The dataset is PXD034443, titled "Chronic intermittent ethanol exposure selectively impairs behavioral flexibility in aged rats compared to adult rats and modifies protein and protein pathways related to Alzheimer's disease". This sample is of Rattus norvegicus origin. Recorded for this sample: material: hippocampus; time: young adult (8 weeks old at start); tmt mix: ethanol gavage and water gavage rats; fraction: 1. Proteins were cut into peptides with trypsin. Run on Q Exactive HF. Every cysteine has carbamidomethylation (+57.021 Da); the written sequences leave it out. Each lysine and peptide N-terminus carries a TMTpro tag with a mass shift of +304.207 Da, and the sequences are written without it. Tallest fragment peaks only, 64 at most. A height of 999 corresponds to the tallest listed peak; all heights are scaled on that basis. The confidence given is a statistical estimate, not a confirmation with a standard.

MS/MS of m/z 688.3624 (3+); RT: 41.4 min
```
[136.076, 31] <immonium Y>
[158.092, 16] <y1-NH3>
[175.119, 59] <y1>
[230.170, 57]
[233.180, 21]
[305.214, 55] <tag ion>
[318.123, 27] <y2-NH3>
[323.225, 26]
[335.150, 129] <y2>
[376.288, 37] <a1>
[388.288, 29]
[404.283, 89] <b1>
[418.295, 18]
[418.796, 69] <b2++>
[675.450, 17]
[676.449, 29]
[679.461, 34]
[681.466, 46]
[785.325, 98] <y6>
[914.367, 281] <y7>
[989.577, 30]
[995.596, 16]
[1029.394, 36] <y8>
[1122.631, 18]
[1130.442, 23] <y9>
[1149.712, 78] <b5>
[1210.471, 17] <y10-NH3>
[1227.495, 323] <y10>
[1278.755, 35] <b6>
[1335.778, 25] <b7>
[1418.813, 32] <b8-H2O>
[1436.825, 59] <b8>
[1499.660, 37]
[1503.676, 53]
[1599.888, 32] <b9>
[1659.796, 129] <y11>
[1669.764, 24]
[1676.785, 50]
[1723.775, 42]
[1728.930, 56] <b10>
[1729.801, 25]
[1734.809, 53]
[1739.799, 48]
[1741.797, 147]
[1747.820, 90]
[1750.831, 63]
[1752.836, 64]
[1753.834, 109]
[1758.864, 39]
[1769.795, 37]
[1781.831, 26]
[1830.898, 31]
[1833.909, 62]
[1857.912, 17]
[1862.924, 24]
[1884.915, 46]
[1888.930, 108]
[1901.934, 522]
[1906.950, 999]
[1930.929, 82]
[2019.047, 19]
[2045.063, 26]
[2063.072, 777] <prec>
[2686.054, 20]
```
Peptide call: VKPTDEGTYECR
Probability correct: 0.99
Modified residues: only the fixed ones | Calculated mass: 2062.0650 Da | Mass error: +0.2 ppm | Bonds covered: 11 of 11 | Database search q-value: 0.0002 | Precursor neutral mass: 2062.065 Da | Residues the ladder does not order: none